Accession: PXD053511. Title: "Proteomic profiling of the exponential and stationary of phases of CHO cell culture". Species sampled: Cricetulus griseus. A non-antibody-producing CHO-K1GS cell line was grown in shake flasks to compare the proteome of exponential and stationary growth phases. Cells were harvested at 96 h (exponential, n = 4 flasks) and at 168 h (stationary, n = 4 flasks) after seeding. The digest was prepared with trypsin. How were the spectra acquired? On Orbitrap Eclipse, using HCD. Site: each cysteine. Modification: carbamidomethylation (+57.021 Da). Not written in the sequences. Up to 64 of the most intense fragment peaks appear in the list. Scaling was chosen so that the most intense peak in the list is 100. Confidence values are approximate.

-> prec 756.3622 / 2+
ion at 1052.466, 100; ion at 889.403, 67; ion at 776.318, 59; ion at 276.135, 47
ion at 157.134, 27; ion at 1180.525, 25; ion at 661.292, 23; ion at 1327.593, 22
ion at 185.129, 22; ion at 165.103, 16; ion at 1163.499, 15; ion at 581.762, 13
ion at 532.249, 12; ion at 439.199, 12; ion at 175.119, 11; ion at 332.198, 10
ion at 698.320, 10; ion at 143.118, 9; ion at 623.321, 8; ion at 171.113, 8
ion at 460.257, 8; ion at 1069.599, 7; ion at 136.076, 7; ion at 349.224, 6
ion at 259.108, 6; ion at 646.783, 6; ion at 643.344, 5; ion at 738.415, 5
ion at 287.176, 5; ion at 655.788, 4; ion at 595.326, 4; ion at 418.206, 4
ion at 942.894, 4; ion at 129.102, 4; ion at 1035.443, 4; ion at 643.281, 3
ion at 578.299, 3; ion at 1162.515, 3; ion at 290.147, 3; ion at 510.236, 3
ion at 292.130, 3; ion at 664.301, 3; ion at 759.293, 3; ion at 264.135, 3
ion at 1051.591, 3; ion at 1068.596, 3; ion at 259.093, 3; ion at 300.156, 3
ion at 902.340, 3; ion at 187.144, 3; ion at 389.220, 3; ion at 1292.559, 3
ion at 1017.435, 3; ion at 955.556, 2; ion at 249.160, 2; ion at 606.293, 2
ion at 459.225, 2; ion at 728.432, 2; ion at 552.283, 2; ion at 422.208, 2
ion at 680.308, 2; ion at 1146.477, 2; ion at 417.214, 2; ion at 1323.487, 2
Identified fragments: 175.119 y1 | 290.147 y2 | 418.206 y3 | 532.249 y4 | 661.292 y5 | 776.318 y6 | 889.403 y7 | 1052.466 y8 | 1180.525 y9 | 1327.593 y10 | 664.301 y10(2+) | 185.129 b2 | 332.198 b3 | 460.257 b4 | 623.321 b5 | 643.281 y5-H2O | 759.293 y6-NH3 | 1035.443 y8-NH3 | 1162.515 y9-H2O | 1163.499 y9-NH3 | 581.762 y9-H2O(2+) | 655.788 y10-NH3(2+) | 606.293 b5-NH3 | 157.134 a2 | 595.326 a5 | 264.135 internal QY-CO | 276.135 internal FQ | 292.130 internal QY | 389.220 internal IFQ | 439.199 internal FQY | 552.283 internal IFQY | 136.076 Y immonium
Proposed peptides:
* AIFQYIDENQDR [99%]
Modified residues: none
Precursor mass error: +3.1 ppm
Intensity explained: 80%
Bonds covered: 10 of 11
Organism: Cricetulus griseus
Observed mass: 1510.710 Da
Order not shown by the fragments: A1-I2